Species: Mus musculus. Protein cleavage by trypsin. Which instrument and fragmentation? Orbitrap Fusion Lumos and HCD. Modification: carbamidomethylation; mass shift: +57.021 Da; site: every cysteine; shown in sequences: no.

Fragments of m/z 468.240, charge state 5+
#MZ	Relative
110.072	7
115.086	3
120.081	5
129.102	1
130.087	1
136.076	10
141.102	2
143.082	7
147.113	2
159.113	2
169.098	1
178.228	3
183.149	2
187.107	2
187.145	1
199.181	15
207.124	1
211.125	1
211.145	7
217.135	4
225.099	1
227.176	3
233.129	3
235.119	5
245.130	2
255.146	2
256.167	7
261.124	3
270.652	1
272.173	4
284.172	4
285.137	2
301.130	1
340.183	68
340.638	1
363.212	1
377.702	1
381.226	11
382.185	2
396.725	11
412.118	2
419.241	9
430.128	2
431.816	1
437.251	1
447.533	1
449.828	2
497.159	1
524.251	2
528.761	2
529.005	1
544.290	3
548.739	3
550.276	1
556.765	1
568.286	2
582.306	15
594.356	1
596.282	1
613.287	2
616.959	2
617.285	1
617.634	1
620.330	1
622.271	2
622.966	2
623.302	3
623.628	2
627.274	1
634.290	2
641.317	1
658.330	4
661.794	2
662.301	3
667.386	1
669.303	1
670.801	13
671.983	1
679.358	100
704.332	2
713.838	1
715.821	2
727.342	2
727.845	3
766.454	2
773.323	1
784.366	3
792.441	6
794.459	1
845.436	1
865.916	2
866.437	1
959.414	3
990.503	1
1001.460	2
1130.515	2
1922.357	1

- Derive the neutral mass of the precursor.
  Applying (m/z − 1.00728) × 5 yields 2336.164 Da.

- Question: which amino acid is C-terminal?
  Lysine [K].

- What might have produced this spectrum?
  ILPFHSVIYHEDDINYPHK
Confidence: 99%
Alternatives: -

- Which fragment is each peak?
  110.072: imm H
120.081: imm F
129.102: y1-H2O+
130.087: y1-NH3+
136.076: imm Y
147.113: y1+
199.181: a2+
227.176: b2+
284.172: y2+
363.212: y3-H2O+
377.702: y6-NH3++
381.226: y3+
544.290: y4+
622.966: y15+++
623.302: y15+++ M+1
634.290: y10++
658.330: y5+
671.983: y16+++
704.332: y17+++
715.821: y11++
794.459: b7+
1001.460: y8+
1130.515: y9+

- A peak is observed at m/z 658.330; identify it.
  m/z 658.330 is labelled y5+, which refers to the last 5 residues (NYPHK), charge 1+.